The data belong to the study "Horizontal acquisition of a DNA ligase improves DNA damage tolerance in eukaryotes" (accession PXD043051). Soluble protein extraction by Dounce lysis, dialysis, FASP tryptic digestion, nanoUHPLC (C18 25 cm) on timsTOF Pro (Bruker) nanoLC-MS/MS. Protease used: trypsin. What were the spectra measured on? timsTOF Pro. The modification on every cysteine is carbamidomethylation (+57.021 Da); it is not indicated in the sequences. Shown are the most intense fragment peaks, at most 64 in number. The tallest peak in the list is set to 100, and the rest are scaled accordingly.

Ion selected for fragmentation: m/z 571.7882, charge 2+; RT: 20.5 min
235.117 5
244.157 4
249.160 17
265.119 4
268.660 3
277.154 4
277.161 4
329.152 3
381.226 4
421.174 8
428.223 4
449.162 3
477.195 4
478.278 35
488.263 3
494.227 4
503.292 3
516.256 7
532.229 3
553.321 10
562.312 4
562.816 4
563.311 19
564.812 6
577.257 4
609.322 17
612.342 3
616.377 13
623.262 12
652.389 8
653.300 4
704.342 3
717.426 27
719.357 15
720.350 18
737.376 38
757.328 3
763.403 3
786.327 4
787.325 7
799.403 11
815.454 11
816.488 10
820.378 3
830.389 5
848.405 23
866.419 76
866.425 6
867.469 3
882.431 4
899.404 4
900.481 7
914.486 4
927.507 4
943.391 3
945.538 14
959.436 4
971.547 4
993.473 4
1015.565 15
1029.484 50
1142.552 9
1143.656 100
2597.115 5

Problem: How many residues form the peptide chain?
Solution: 9 residues long.

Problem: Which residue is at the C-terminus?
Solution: Lysine, K.

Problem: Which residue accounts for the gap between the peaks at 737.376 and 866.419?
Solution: Subtraction gives 129.043, which matches the residue mass of glutamate (E) (129.043).

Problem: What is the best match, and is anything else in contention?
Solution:
  LYEQMPHPK (very strong)

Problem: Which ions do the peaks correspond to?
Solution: 249.160 a2, 277.154 b2, 381.226 y3, 421.174 int(YEQ), 478.278 y4, 609.322 y5, 720.350 y6-NH3, 737.376 y6, 848.405 y7-H2O, 866.419 y7, 899.404 b7, 1029.484 y8

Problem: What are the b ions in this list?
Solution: b2 and b7.

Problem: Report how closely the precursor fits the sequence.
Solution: Calc. m/z 571.7868, error +2.5 ppm.